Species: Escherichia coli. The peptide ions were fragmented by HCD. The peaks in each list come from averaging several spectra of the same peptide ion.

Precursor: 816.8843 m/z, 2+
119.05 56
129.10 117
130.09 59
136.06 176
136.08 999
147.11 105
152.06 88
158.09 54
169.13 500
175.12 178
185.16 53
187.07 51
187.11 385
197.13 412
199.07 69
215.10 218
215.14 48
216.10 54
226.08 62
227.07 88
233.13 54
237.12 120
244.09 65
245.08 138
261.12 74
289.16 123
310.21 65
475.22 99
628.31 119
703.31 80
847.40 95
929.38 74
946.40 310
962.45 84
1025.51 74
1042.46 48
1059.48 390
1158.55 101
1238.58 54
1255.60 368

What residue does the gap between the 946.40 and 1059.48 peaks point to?
The spacing of 113.08 matches leucine or isoleucine (L/I), whose residue mass is 113.08.

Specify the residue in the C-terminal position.
R (arginine).

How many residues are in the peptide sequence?
14 residues.

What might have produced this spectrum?
DVYPVIENNNGENR
Confidence: very high

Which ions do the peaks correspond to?
- y1, 175.12
- y2, 289.16
- y6, 703.31
- y8, 946.40
- y9, 1059.48
- y11, 1255.60
- y11 2+, 628.31
- b2, 215.10
- b4, 475.22
- b10, 1158.55
- y1-NH3, 158.09
- y8-NH3, 929.38
- y9-NH3, 1042.46
- y11-NH3, 1238.58
- a2, 187.11
- PV-CO internal, 169.13
- GE internal, 187.07
- PV internal, 197.13
- EN-CO internal, 216.10
- EN-H2O internal, 226.08
- YP-CO internal, 233.13
- EN internal, 244.09
- YP internal, 261.12
- PVI internal, 310.21
- Y immonium, 136.08

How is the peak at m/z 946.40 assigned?
m/z 946.40 is labelled y8, which refers to the last 8 residues (ENNNGENR), charge 1+.

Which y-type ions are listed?
y1, y2, y6, y8, y9 and y11.

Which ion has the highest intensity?
m/z 136.08 is due to Y immonium, that is, the immonium ion of tyrosine.

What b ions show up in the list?
b2, b4 and b10.